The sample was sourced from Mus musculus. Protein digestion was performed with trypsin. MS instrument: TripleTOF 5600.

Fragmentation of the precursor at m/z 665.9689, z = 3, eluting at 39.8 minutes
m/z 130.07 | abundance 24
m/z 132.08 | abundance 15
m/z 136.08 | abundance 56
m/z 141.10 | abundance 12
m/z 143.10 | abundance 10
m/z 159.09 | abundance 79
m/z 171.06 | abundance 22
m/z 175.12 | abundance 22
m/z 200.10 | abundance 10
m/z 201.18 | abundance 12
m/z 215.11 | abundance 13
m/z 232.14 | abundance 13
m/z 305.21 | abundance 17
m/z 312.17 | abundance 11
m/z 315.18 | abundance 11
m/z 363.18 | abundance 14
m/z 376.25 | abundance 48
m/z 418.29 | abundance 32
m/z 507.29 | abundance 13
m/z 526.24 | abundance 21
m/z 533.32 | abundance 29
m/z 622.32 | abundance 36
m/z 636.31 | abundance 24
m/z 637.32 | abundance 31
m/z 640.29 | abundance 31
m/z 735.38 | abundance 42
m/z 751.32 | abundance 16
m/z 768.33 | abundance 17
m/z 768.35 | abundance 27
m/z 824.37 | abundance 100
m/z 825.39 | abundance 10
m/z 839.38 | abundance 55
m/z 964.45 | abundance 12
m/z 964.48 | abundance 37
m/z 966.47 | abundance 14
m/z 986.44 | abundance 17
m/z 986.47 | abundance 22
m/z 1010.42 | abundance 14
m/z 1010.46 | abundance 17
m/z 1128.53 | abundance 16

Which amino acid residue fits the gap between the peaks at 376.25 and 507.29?
The match is methionine (M): gap 131.04, residue mass 131.04.

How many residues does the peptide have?
14 residues in total.

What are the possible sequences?
(+304.21)-AMDSDWFAQNYMGR
Confidence: secure, 99%

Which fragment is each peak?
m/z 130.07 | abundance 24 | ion none
m/z 132.08 | abundance 15 | ion none
m/z 136.08 | abundance 56 | ion immonium Y
m/z 141.10 | abundance 12 | ion none
m/z 143.10 | abundance 10 | ion none
m/z 159.09 | abundance 79 | ion immonium W
m/z 171.06 | abundance 22 | ion none
m/z 175.12 | abundance 22 | ion y1
m/z 200.10 | abundance 10 | ion internal AQ
m/z 201.18 | abundance 12 | ion none
m/z 215.11 | abundance 13 | ion y2-NH3
m/z 232.14 | abundance 13 | ion y2
m/z 305.21 | abundance 17 | ion tag ion
m/z 312.17 | abundance 11 | ion none
m/z 315.18 | abundance 11 | ion none
m/z 363.18 | abundance 14 | ion y3
m/z 376.25 | abundance 48 | ion b1
m/z 418.29 | abundance 32 | ion none
m/z 507.29 | abundance 13 | ion b2
m/z 526.24 | abundance 21 | ion y4
m/z 533.32 | abundance 29 | ion none
m/z 622.32 | abundance 36 | ion b3
m/z 636.31 | abundance 24 | ion none
m/z 637.32 | abundance 31 | ion none
m/z 640.29 | abundance 31 | ion y5
m/z 735.38 | abundance 42 | ion none
m/z 751.32 | abundance 16 | ion y6-NH3
m/z 768.33 | abundance 17 | ion none
m/z 768.35 | abundance 27 | ion y6
m/z 824.37 | abundance 100 | ion b5
m/z 825.39 | abundance 10 | ion none
m/z 839.38 | abundance 55 | ion y7
m/z 964.45 | abundance 12 | ion none
m/z 964.48 | abundance 37 | ion none
m/z 966.47 | abundance 14 | ion none
m/z 986.44 | abundance 17 | ion none
m/z 986.47 | abundance 22 | ion y8
m/z 1010.42 | abundance 14 | ion none
m/z 1010.46 | abundance 17 | ion b6
m/z 1128.53 | abundance 16 | ion none

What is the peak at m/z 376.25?
Peak m/z 376.25 -> b1: the first residue (A), charge 1+.

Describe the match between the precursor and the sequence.
Theory gives m/z 665.9713; the error is then -3.7 ppm.

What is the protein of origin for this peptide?
Trifunctional enzyme subunit beta, mitochondrial (Hadhb, Q99JY0), residues 393 to 406.